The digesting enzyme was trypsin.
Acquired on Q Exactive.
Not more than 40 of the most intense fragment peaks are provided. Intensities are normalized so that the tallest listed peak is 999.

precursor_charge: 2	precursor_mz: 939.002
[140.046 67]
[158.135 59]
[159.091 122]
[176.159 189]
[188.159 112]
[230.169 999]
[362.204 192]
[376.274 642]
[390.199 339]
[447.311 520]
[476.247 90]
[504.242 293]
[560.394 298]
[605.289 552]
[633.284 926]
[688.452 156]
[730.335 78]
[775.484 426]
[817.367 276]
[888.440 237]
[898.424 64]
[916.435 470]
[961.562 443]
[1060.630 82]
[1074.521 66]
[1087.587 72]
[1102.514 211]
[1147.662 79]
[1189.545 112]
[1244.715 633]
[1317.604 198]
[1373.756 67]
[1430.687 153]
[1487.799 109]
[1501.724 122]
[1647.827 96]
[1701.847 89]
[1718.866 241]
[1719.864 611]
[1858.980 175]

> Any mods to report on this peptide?
Yes. Modification(s): a TMT 6/10/11-plex tag on the N-terminus, carbamidomethylation on C1 and a TMT 6/10/11-plex tag on K12.

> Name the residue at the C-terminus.
It is lysine (K).

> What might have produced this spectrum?
  [TMT6plex]-C[Carbamidomethyl]NEPSVWSQLAK[TMT6plex] (firm)

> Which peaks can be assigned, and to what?
376.27 y1; 447.31 y2; 560.39 y3; 688.45 y4; 775.48 y5; 961.56 y6; 1060.63 y7; 1147.66 y8; 1244.72 y9; 1373.76 y10; 1487.80 y11; 390.20 b1; 504.24 b2; 633.28 b3; 730.34 b4; 817.37 b5; 916.44 b6; 1102.51 b7; 1189.55 b8; 1317.60 b9; 1430.69 b10; 1501.72 b11; 898.42 b6-H2O; 362.20 a1; 476.25 a2; 605.29 a3; 888.44 a6; 1074.52 a7; 159.09 imm. W; 230.17 whole tag

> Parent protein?
Clathrin heavy chain (NEMVEDRAFT_v1g163153, A7RVC0), residues 1103 to 1114.

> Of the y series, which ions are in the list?
y1, y2, y3, y4, y5, y6, y7, y8, y9, y10 and y11.